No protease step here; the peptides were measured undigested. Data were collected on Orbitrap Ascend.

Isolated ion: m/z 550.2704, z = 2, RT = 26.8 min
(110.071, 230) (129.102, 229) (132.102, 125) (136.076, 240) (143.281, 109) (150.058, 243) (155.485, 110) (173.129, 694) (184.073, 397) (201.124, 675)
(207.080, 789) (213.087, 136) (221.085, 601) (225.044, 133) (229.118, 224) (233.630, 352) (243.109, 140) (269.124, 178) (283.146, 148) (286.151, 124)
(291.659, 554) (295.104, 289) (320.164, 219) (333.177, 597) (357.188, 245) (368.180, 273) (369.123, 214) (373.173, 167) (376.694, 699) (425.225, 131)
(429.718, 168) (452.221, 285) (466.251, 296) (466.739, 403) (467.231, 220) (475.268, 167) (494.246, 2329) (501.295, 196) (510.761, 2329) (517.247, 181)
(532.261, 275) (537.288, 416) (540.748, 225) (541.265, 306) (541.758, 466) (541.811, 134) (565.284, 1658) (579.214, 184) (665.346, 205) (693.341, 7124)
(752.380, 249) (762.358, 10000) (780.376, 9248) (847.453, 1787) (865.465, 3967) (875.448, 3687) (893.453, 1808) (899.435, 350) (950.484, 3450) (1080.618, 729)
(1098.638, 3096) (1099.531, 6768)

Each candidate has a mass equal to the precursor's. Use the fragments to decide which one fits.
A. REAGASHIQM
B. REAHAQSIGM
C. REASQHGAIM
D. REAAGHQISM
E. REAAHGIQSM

Answer: B (REAHAQSIGM). How many b and y ions match? 4 for A, 12 for B, 4 for C, 4 for D and 6 for E.

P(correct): 99%
Labelled peaks: 150.058 -> y1, 207.080 -> y2, 320.164 -> y3, 286.151 -> b2, 357.188 -> b3, 494.246 -> b4, 565.284 -> b5, 283.146 -> b5(2+), 693.341 -> b6, 780.376 -> b7, 893.453 -> b8, 950.484 -> b9, 517.247 -> y5-18, 269.124 -> b2-17, 762.358 -> b7-18, 875.448 -> b8-18, 466.739 -> b9-18(2+), 467.231 -> b9-17(2+), 466.251 -> a4, 537.288 -> a5, 665.346 -> a6, 752.380 -> a7, 865.465 -> a8, 541.265 -> precursor-18(2+), 541.758 -> precursor-17(2+), 1099.531 -> precursor, 173.129 -> internal SI-28, 201.124 -> internal SI, 110.071 -> immonium H